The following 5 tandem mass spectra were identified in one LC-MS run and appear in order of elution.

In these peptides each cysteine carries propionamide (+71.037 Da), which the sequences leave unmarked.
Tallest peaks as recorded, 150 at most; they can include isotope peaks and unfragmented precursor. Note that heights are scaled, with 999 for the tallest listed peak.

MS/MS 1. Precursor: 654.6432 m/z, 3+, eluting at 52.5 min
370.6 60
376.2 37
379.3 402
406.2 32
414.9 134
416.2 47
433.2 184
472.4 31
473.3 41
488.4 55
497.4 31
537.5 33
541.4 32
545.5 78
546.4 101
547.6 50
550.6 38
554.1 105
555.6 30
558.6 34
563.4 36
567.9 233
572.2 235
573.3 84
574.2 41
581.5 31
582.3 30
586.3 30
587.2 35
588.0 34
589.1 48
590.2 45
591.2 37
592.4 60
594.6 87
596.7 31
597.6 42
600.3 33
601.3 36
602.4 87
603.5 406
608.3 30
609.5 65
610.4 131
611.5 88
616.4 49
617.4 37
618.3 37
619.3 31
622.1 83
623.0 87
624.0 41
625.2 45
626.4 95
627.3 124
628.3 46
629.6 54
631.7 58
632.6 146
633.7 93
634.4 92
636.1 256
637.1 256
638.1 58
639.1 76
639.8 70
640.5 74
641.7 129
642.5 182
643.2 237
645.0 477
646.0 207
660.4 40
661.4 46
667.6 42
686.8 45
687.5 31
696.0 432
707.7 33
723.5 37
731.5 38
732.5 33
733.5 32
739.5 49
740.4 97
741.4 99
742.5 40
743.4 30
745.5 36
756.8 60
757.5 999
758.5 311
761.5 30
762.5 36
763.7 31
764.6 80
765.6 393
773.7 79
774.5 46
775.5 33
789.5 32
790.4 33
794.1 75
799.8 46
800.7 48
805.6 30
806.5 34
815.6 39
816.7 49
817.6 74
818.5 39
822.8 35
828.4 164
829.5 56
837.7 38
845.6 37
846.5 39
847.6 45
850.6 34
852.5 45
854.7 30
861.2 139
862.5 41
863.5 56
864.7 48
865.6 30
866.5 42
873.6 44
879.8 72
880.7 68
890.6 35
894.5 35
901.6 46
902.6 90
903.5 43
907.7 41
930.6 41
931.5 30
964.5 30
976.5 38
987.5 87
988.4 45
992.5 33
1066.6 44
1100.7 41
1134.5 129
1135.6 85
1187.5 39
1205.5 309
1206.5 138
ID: GLACGVGDEGGFAPNLGSNR
Estimated probability: 99%
Elemental formula: C81H128N26O29S | Calculated monoisotopic mass: 1960.9061 Da | Bonds covered: 9 of 19 | Organism: Clostridioides difficile
Peak assignments:
y3+	376.2
y4+	433.2
y5+	546.4
y6+	660.4
y7+	757.5
y7++	379.3
y8+	828.4
y8++	414.9
y14++	696.0
y17++	861.2
b6+	572.2
b11+	987.5
b12+	1134.5
b12++	567.9
b13+	1205.5
b13++	603.5
b16++	765.6
y7-NH3+	740.4
y5+ M+1	547.6
b6+ M+1	573.3
y7+ M+1	758.5
y8+ M+1	829.5
b11+ M+1	988.4
b12+ M+1	1135.6
b13+ M+1	1206.5

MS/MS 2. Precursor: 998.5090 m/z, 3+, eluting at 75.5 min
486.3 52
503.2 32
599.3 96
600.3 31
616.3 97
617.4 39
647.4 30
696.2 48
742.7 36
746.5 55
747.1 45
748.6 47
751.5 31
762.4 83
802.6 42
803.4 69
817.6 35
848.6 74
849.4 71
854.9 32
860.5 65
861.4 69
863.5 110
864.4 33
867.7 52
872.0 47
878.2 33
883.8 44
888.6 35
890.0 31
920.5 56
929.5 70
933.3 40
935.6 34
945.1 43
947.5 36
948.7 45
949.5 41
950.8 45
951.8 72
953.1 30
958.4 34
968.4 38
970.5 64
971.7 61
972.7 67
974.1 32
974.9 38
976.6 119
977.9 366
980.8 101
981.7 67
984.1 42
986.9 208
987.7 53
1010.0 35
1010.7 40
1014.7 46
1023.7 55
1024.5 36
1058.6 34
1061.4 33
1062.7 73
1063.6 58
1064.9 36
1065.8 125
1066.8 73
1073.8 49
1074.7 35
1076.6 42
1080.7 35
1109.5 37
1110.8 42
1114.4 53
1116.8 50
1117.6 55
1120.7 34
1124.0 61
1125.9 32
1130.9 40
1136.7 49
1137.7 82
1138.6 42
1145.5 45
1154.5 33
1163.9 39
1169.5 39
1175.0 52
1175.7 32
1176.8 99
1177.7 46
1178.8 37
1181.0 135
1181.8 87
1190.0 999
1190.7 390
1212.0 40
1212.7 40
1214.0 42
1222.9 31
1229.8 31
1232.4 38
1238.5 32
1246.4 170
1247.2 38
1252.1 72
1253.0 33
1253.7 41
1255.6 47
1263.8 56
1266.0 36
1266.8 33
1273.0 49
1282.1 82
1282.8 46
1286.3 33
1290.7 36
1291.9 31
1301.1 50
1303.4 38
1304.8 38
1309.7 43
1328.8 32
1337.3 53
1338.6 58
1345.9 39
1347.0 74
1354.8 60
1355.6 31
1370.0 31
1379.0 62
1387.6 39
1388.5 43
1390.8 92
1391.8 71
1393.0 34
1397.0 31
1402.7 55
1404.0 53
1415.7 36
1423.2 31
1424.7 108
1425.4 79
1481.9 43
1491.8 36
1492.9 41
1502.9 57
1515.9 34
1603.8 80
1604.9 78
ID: ANFVAIPTSAGTGSEVTPFAVITDQDTGVK
Estimated probability: 90%
Elemental formula: C132H209N33O46 | Calculated monoisotopic mass: 2992.5029 Da | Bonds covered: 9 of 29 | Organism: Clostridioides difficile
Peak assignments:
y7+	762.4
y8+	863.5
y9+	976.6
y13+	1390.8
y14+	1491.8
y24++	1190.0
y25++	1246.4
y26++	1282.1
b6+	616.3
b17+	1603.8
b29++	1424.7
b6-NH3+	599.3
y24-NH3++ or y24-H2O++	1181.0
b6-NH3+ M+1	600.3
b6+ M+1	617.4
y8+ M+1	864.4
y13+ M+1	1391.8
y14+ M+1	1492.9
b17+ M+1	1604.9

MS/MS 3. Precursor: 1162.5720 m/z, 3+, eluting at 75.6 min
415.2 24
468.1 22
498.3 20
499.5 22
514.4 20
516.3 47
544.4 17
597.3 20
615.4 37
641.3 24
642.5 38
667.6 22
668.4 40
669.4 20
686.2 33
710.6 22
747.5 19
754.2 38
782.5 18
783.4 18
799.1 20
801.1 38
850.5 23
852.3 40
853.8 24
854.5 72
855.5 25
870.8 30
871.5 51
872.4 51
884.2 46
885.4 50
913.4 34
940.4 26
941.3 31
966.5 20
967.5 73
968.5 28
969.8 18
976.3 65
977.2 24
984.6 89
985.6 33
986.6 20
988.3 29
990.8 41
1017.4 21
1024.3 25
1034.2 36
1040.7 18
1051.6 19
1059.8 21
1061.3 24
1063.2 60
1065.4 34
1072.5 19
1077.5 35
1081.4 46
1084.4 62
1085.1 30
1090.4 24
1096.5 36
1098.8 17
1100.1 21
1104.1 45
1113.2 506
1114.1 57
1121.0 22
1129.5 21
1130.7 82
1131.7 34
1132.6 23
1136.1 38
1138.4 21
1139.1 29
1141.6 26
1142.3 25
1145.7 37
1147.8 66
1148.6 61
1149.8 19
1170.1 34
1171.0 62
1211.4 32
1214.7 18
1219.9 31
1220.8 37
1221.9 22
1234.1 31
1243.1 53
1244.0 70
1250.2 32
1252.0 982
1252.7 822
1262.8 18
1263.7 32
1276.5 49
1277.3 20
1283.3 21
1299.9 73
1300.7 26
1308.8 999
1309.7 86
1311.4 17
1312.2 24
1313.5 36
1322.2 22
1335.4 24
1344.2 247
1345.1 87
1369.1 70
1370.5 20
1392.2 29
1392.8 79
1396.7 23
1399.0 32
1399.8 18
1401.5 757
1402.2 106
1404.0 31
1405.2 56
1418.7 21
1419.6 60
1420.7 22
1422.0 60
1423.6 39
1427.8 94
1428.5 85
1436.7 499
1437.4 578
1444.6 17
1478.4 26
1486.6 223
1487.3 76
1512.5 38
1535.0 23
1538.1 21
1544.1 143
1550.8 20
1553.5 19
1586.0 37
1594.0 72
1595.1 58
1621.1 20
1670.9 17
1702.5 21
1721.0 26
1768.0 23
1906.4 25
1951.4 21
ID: AEVTDVANAIYDGTDAIM(+15.99)LSGETAAGKYPVEAVK
Estimated probability: 98%
Elemental formula: C151H241N37O55S | Calculated monoisotopic mass: 3484.6919 Da | Bonds covered: 8 of 33 | Organism: Clostridioides difficile
Peak assignments:
y6+	642.5
y14+	1419.6
y23++	1170.1
y24++	1252.0
b5+	516.3
b6+	615.4
b7+	686.2
b9+	871.5
b10+	984.6
b5-H2O+	498.3
b7-H2O+	668.4
b11-NH3+	1130.7
b7-H2O+ M+1	669.4
b10+ M+1	985.6
b11-NH3+ M+1	1131.7

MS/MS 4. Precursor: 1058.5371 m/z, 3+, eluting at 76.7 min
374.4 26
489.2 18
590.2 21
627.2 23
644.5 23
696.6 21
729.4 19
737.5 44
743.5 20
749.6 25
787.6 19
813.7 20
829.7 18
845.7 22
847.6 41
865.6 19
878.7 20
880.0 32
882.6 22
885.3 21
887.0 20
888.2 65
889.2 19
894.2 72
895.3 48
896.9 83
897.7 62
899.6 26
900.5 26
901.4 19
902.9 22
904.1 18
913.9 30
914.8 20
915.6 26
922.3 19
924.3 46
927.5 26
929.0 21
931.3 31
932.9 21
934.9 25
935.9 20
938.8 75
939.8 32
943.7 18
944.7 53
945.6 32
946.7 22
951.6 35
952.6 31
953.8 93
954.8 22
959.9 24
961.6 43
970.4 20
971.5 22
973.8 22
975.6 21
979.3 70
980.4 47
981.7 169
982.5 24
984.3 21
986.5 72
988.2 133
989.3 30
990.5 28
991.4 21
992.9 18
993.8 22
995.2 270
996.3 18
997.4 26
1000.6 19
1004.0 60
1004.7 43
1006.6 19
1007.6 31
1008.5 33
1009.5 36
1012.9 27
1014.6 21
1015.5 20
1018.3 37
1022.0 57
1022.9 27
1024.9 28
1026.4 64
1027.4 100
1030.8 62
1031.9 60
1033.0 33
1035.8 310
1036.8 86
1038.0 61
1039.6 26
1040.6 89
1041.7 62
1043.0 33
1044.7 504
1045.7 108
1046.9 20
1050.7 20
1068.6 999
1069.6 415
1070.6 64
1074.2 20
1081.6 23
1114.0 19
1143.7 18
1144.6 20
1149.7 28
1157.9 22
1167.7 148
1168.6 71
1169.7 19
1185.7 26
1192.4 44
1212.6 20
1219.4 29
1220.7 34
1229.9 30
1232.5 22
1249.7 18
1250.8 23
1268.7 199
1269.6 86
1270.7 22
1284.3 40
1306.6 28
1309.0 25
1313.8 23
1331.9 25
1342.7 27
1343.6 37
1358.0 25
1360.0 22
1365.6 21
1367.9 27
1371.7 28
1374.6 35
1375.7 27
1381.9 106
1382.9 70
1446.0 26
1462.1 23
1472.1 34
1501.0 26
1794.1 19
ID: LKSDAESYLGQTVTEAVITVPAYFTDAQR
Estimated probability: 90%
Elemental formula: C141H221N35O48 | Calculated monoisotopic mass: 3172.5928 Da | Bonds covered: 9 of 28 | Organism: Clostridioides difficile
Peak assignments:
y3+	374.4
y6+	737.5
y7+	900.5
y8+	971.5
y9+	1068.6
y10+	1167.7
y11+	1268.7
y12+	1381.9
b9+	1007.6
b17++	896.9
b18++	953.8
b19-H2O++	995.2
b20-H2O++	1044.7
y7+ M+1	901.4
y9+ M+1	1069.6
y10+ M+1	1168.6
y11+ M+1	1269.6
y12+ M+1	1382.9

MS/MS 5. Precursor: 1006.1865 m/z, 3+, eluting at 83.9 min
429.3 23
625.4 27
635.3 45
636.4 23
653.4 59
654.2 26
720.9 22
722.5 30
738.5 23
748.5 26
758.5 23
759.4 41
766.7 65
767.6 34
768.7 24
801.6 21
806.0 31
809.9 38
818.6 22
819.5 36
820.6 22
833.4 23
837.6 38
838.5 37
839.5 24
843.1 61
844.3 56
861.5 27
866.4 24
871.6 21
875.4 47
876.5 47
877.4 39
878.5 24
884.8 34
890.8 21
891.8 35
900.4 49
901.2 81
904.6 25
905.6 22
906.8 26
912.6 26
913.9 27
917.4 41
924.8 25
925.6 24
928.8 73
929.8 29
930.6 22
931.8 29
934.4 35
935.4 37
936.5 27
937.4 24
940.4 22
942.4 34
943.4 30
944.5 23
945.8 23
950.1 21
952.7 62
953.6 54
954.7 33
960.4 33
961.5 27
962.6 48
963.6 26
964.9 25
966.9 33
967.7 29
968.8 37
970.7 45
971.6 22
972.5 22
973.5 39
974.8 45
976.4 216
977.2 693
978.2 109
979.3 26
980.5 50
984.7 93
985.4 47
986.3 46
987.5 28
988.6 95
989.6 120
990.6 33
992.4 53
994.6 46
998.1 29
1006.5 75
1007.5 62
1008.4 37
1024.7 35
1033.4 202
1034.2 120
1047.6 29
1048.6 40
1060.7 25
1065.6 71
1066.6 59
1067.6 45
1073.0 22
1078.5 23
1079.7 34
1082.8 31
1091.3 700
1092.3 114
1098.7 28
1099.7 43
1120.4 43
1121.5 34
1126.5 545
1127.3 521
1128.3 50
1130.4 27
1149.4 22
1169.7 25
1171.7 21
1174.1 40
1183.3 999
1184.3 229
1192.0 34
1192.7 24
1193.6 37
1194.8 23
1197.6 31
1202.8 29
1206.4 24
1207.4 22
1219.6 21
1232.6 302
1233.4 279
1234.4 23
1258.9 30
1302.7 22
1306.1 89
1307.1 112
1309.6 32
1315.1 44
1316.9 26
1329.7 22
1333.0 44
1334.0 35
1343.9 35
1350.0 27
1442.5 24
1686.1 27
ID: FGDSFVLADIPGIIEGASEGIGLGHEFLR
Estimated probability: 90%
Elemental formula: C138H210N34O42 | Calculated monoisotopic mass: 3015.5342 Da | Bonds covered: 8 of 28 | Organism: Clostridioides difficile
Peak assignments:
y19++	976.4
y20++	1033.4
y22++	1126.5
y24++	1232.6
y25++	1306.1
b7+	766.7
b8+	837.6
b9+	952.7
b13+	1333.0
b20++	988.6
b7+ M+1	767.6
b13+ M+1	1334.0

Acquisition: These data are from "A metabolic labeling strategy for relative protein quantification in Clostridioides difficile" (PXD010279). The analysed material came from Clostridioides difficile 630. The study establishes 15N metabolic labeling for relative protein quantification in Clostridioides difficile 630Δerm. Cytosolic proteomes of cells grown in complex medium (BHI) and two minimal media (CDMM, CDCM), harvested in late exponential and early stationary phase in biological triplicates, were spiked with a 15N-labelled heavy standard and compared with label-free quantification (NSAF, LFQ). Proteolytic enzyme: trypsin. Measured on LTQ Orbitrap Velos (CID). Fragment m/z values are accurate only to about 0.5.